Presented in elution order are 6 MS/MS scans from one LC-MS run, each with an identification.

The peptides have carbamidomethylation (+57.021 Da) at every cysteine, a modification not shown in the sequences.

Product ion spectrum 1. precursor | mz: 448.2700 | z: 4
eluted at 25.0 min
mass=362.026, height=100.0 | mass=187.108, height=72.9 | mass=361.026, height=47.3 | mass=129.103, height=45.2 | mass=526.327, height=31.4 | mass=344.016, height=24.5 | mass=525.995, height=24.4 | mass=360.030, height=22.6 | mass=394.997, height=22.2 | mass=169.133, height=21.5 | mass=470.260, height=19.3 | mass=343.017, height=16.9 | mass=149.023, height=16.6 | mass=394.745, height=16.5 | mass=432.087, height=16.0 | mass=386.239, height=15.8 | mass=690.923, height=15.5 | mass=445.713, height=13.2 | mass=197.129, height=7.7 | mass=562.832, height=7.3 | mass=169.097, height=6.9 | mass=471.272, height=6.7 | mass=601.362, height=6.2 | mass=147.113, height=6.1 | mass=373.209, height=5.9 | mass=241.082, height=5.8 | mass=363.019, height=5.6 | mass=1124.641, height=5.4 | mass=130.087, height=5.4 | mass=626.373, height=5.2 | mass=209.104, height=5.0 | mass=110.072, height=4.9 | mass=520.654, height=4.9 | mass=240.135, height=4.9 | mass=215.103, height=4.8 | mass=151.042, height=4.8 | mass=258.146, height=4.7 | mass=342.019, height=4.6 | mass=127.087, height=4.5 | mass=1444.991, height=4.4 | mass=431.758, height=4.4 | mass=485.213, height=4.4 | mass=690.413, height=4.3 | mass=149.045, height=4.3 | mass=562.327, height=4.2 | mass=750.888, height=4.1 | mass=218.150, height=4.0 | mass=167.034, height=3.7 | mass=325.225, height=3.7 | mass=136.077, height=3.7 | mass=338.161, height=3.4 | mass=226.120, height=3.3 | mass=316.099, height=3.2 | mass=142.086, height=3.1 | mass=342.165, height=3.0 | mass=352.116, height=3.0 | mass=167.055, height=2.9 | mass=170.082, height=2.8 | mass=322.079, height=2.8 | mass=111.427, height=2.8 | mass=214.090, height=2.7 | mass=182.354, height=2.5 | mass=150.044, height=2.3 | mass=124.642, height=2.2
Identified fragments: 147.113 y1 +K; 218.150 y2 +A; 386.239 y4 +PA; 601.362 y6 +SK; 562.327 y12++; 626.373 y13++ +K; 690.413 y14++ +K; 525.995 y16+++ +PV; 394.745 y16++++; 215.103 b2 +DV; 129.103 y1-H2O; 130.087 y1-NH3; 187.108 a2; 226.120 internal PAG; 240.135 internal PAA; 325.225 internal PVK; 394.997 y16++++ iso1; 526.327 y16+++ iso1
Proposed sequence: DVPVKKPAGPSISKPAAK
Est. probability: 90%

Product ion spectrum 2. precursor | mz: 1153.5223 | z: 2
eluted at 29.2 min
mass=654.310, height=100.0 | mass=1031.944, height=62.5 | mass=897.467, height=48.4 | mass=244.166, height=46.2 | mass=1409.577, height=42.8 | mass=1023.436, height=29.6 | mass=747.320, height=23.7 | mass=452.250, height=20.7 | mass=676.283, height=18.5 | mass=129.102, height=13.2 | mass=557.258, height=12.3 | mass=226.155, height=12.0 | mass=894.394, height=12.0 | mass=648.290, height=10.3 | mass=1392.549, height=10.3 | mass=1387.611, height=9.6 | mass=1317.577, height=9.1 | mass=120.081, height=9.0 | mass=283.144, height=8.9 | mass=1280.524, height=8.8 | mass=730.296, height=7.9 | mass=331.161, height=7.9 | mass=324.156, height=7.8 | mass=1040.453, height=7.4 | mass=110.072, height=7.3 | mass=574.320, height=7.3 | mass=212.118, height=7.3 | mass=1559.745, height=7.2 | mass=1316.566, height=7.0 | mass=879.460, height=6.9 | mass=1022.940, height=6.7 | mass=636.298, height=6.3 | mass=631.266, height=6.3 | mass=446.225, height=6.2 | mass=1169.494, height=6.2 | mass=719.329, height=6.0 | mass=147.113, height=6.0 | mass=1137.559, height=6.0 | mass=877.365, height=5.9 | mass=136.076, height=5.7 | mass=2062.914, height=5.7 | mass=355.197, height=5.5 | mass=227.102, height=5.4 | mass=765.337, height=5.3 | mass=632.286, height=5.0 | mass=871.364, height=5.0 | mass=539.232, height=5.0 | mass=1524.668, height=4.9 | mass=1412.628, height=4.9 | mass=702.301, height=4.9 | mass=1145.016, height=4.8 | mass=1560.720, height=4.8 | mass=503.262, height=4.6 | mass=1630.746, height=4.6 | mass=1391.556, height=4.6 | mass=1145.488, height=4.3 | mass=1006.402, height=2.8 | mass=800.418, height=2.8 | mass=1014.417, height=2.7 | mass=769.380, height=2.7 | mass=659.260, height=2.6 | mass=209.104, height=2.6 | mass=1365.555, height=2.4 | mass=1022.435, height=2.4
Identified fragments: 147.113 y1 +K; 244.166 y2 +P; 446.225 y4 +SD; 574.320 y5 +K; 800.418 y7 +PE; 897.467 y8 +P; 1559.745 y13; 1630.746 y14 +A; 539.232 b4; 676.283 b5 +H; 747.320 b6 +A; 894.394 b7 +F; 1023.436 b8 +E; 1280.524 b10 +EQ; 1409.577 b11 +E; 2062.914 b17; 1031.944 b17++; 129.102 y1-H2O; 226.155 y2-H2O; 879.460 y8-H2O; 1137.559 y10-NH3; 659.260 b5-NH3; 730.296 b6-NH3; 877.365 b7-NH3; 1006.402 b8-NH3; 1391.556 b11-H2O; 1392.549 b11-NH3; 1022.940 b17-H2O++; 283.144 a2; 648.290 a5; 719.329 a6; 1145.016 parent-NH3++; 209.104 internal HA; 227.102 internal EP; 324.156 internal EPP; 331.161 internal KSD; 355.197 internal PEK; 452.250 internal PPEK; 557.258 internal PEKSD; 654.310 internal PPEKSD; 110.072 H immonium; 120.081 F immonium; 136.076 Y immonium
Proposed sequence: FYNNHAFEEQEPPEKSDPK
Est. probability: 99%

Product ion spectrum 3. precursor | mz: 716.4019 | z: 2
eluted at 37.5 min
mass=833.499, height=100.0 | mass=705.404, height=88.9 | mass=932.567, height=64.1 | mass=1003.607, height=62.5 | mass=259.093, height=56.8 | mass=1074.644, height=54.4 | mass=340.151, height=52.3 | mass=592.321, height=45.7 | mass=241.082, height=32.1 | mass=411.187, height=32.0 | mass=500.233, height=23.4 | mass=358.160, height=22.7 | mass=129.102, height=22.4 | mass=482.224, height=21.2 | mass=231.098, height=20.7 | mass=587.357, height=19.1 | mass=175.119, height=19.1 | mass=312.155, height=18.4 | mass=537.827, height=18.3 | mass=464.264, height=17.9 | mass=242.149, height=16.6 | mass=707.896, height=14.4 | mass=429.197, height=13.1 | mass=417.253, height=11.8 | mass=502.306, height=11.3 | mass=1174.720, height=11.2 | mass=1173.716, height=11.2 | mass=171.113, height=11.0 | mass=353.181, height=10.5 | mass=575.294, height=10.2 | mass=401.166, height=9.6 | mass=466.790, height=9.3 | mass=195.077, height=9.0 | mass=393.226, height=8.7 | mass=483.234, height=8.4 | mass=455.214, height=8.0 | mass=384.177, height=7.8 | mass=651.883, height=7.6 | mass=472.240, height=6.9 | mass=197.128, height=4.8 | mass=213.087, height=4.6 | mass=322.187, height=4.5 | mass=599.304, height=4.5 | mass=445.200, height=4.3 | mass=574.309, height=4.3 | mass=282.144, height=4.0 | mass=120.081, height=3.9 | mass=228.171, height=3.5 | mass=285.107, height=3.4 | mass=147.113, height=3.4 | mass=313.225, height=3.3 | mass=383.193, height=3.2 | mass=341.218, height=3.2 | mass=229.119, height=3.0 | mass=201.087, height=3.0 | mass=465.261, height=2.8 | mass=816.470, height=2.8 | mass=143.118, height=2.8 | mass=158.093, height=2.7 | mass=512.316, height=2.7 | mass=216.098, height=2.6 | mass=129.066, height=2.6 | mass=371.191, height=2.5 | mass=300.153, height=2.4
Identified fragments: 175.119 y1 +R; 322.187 y2 +F; 393.226 y3 +A; 464.264 y4 +A; 592.321 y5 +Q; 705.404 y6 +I; 833.499 y7 +K; 417.253 y7++; 932.567 y8 +V; 466.790 y8++; 1003.607 y9 +A; 502.306 y9++; 1074.644 y10 +A; 537.827 y10++; 1173.716 y11 +V; 587.357 y11++; 651.883 y12++ +E; 259.093 b2 +EE; 358.160 b3 +V; 429.197 b4 +A; 500.233 b5 +A; 599.304 b6 +V; 158.093 y1-NH3; 575.294 y5-NH3; 816.470 y7-NH3; 241.082 b2-H2O; 340.151 b3-H2O; 411.187 b4-H2O; 482.224 b5-H2O; 231.098 a2; 472.240 a5; 707.896 parent-NH3++; 143.118 internal VA-CO; 171.113 internal VA; 228.171 internal VK; 229.119 internal EV; 242.149 internal IQ; 282.144 internal EVA-H2O; 300.153 internal EVA; 341.218 internal VAAV; 371.191 internal EVAA; 120.081 F immonium; 1174.720 y11 iso1
Proposed sequence: EEVAAVKIQAAFR
Est. probability: 99%

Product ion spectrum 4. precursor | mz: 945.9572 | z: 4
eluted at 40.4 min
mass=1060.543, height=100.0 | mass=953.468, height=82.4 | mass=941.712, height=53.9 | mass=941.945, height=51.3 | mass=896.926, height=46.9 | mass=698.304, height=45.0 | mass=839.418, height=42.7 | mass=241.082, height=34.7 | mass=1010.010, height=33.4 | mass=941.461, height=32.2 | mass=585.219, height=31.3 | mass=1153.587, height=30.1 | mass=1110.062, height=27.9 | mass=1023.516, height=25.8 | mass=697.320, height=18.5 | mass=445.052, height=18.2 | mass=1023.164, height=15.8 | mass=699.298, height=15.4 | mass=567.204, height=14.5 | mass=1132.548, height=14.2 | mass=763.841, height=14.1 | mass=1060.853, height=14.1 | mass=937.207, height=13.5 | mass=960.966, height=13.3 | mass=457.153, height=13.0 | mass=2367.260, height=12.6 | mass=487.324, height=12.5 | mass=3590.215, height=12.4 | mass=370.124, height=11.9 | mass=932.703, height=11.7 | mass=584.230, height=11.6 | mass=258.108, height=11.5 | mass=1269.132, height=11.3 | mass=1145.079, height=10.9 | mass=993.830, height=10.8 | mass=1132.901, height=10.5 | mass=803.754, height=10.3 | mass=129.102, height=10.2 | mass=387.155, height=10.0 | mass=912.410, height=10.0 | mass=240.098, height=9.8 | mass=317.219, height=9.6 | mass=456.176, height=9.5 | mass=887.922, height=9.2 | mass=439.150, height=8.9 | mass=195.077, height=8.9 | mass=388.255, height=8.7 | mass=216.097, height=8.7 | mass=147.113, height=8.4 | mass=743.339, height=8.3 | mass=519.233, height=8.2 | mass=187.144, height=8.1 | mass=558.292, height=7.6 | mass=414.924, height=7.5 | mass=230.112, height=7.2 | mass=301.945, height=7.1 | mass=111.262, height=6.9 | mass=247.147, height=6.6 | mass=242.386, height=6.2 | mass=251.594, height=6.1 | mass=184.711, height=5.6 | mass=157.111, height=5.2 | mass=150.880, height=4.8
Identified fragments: 147.113 y1 +K; 317.219 y3 +AV; 388.255 y4 +A; 487.324 y5 +V; 839.418 y15++; 896.926 y16++ +D; 953.468 y17++ +L; 1010.010 y18++ +I; 1060.543 y19++ +T; 1110.062 y20++ +V; 1153.587 y21++ +S; 993.830 y27+++; 258.108 b2 +QE; 387.155 b3 +E; 129.102 y1-H2O; 887.922 y16-H2O++; 1145.079 y21-NH3++; 240.098 b2-H2O; 241.082 b2-NH3; 370.124 b3-NH3; 456.176 b4-H2O; 457.153 b4-NH3; 584.230 b5-H2O; 585.219 b5-NH3; 697.320 b6-H2O; 698.304 b6-NH3; 230.112 a2; 941.461 parent-H2O++++; 941.712 parent-NH3++++; 216.097 internal SQ
Proposed sequence: QEESQISGKEEETSVTILDSSEEDKEKEEVAAVK
Est. probability: 90%

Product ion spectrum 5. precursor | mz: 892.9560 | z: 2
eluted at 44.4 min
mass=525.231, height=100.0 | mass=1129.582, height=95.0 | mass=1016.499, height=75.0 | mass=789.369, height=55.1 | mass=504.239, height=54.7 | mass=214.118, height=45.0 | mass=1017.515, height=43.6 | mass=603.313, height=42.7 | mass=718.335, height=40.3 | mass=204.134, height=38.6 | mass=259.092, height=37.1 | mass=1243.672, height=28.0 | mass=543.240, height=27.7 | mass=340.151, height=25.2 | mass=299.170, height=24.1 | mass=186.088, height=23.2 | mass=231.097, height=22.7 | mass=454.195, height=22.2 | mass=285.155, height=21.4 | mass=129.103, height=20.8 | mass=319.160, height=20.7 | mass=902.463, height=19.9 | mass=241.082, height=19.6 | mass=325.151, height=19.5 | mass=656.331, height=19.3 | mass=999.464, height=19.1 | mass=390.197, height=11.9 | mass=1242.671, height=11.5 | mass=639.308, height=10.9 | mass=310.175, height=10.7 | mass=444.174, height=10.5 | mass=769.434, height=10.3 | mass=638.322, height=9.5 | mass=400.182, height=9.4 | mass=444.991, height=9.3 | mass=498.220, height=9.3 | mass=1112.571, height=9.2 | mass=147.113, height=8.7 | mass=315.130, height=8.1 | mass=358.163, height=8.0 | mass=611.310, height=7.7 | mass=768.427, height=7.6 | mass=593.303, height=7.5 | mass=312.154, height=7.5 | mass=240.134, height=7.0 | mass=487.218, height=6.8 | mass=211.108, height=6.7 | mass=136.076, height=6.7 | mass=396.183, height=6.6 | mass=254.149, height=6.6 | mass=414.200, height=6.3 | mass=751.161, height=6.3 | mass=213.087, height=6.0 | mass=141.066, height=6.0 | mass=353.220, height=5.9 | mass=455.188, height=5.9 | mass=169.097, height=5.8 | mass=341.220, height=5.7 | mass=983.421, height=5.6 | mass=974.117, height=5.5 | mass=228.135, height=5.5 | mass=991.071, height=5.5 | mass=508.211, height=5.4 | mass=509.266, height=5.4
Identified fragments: 147.113 y1 +K; 204.134 y2 +G; 319.160 y3 +D; 390.197 y4 +A; 504.239 y5 +N; 603.313 y6 +V; 718.335 y7 +D; 789.369 y8 +A; 902.463 y9 +L; 1016.499 y10 +N; 1129.582 y11 +I; 1242.671 y12 +I; 259.092 b2 +EE; 358.163 b3 +V; 543.240 b5 +NA; 656.331 b6 +I; 129.103 y1-H2O; 487.218 y5-NH3; 999.464 y10-NH3; 1112.571 y11-NH3; 241.082 b2-H2O; 340.151 b3-H2O; 454.195 b4-H2O; 525.231 b5-H2O; 638.322 b6-H2O; 639.308 b6-NH3; 231.097 a2; 186.088 internal NA; 214.118 internal VN; 228.135 internal IN; 285.155 internal VNA; 299.170 internal NAI; 341.220 internal IIN; 400.182 internal ADVN; 414.200 internal EVNA
Proposed sequence: EEVNAIINLADVNADGK
Est. probability: 99%

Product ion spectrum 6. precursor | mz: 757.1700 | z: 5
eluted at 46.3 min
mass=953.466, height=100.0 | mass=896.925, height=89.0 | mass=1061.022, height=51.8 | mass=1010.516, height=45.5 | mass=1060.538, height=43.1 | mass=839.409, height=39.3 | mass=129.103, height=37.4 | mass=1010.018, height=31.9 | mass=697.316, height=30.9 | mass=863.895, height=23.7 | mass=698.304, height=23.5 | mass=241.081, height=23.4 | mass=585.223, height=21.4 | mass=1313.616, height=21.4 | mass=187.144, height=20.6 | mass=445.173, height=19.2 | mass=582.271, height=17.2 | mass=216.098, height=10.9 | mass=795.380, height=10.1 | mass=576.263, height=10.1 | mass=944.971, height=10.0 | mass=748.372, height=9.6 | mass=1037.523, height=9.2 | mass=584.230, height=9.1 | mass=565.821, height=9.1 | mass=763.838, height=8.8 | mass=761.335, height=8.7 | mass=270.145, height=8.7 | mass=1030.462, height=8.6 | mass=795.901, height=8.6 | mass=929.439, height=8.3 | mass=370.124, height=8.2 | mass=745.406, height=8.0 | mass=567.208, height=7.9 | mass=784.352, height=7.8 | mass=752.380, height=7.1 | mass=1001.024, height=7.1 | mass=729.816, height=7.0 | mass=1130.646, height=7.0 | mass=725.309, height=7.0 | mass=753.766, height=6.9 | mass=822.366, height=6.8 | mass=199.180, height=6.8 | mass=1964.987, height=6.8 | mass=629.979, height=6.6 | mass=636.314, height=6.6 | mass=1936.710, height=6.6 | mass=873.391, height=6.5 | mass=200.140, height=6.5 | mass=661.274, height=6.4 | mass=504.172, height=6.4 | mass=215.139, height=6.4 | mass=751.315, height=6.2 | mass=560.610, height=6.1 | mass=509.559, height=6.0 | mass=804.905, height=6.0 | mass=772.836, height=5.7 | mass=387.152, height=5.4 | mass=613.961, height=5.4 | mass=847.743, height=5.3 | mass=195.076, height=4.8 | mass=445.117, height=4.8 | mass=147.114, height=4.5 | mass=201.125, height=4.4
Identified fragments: 147.114 y1 +K; 745.406 y7; 1130.646 y10 +KEK; 565.821 y10++; 752.380 y13++ +EED; 795.901 y14++ +S; 839.409 y15++ +S; 896.925 y16++ +D; 953.466 y17++ +L; 1010.018 y18++ +I; 1060.538 y19++ +T; 387.152 b3 +QEE; 129.103 y1-H2O; 944.971 y17-NH3++; 1001.024 y18-H2O++; 241.081 b2-NH3; 370.124 b3-NH3; 584.230 b5-H2O; 585.223 b5-NH3; 697.316 b6-H2O; 698.304 b6-NH3; 784.352 b7-H2O; 729.816 b13-NH3++; 772.836 b14-H2O++; 822.366 b15-H2O++; 873.391 b16-NH3++; 929.439 b17-H2O++; 187.144 internal TI-CO; 201.125 internal IS; 215.139 internal TI; 216.098 internal SQ; 1010.516 y18++ iso1
Proposed sequence: QEESQISGKEEETSVTILDSSEEDKEKEEVAAVK with an M+1 precursor
Est. probability: 90%

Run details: Taxonomy: Homo sapiens. Enzymatic digestion was performed using trypsin. Frag. method: HCD.